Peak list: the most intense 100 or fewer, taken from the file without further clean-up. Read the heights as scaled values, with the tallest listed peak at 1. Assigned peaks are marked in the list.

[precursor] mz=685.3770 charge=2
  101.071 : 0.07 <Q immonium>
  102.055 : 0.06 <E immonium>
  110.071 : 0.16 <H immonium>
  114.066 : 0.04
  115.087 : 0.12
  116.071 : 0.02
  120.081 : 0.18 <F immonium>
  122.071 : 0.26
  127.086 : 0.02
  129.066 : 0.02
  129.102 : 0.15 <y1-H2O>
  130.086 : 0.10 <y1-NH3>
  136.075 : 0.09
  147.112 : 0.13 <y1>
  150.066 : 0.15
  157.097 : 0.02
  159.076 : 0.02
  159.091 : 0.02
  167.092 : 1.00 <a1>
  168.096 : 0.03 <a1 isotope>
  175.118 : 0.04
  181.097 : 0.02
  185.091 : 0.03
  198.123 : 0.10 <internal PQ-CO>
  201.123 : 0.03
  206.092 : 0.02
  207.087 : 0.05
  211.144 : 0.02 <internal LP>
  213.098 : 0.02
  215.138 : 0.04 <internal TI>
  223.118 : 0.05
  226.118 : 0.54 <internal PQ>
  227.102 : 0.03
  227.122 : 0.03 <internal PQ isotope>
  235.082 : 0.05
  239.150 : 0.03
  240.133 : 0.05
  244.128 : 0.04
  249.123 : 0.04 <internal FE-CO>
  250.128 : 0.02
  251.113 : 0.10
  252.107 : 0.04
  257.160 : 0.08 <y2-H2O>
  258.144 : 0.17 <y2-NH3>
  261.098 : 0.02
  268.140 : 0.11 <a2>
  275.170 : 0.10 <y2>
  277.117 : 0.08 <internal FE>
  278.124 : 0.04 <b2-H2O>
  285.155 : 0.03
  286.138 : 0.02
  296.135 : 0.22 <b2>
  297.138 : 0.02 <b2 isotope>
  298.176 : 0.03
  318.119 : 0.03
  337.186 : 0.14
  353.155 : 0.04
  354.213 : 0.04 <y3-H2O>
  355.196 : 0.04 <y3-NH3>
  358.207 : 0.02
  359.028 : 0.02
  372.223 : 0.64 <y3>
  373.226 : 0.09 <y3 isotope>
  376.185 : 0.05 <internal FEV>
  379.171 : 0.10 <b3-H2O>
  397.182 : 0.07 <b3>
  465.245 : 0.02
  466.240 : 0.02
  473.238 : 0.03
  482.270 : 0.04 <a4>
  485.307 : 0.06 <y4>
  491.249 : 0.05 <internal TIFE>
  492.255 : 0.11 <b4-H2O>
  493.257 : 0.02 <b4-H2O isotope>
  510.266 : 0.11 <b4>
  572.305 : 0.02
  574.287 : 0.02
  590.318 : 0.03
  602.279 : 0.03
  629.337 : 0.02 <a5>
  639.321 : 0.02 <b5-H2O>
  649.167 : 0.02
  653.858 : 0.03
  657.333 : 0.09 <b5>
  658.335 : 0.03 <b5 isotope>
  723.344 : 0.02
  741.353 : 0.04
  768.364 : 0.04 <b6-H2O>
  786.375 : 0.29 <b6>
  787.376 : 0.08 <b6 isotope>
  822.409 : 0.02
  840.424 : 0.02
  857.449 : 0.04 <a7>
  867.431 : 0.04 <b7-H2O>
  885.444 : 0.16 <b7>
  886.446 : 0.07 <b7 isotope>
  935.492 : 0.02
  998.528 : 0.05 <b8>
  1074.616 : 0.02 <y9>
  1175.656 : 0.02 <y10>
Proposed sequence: (+57.02)-HTTIFEVLPQK
Confidence in the match: more likely than not
Alternative assignments: H(+57.02)TTIFEVLPQK - less likely
Precursor neutral mass: 1368.739 Da

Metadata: The sample analysed here came from Rattus norvegicus. Sample conditions: method: nanoLC-MS/MS, data-dependent acquisition, label-free. Peptides were generated by digestion with trypsin.